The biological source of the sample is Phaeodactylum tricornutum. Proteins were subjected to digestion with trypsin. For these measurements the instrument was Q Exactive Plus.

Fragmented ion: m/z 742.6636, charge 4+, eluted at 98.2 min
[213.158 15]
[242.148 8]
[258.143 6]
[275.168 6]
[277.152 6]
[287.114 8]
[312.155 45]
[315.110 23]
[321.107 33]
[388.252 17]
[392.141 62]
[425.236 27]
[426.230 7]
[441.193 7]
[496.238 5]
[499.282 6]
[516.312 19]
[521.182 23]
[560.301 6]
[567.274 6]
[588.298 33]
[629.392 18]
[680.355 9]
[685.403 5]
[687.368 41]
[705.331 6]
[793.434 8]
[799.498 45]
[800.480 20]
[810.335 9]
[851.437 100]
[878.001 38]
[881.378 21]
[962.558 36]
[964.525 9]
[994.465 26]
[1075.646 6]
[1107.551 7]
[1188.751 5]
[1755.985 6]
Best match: IVPVDIYVPGC[Carbamidomethyl]PPTAEALLYGLIQLQK [probable]
Formula: C139H223N31O38S | Calculated mass: 2966.6191 Da | Mass error: +2.1 ppm | Matched intensity: 50% | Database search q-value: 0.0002 | Precursor neutral mass: 2966.625 Da | Order not fixed by the main ion series: I1-V2, P3-C11, P12-L18, G21-L22, Q26-K27
Fragment ions: 312.155 = internal PVD, 799.498 = y7, 687.368 = internal PVDIYV, 878.001 = y16^2+, 962.558 = y8, 588.298 = internal PVDIY, 425.236 = internal PVDI, 315.110 = internal PGC[Carbamidomethyl], 516.312 = y4, 629.392 = y5, 388.252 = y3, 213.158 = b2, 258.143 = y2-NH3, 1075.646 = y9, 567.274 = internal PPTAEA, 499.282 = y4-NH3, 275.168 = y2, 496.238 = internal PPTAE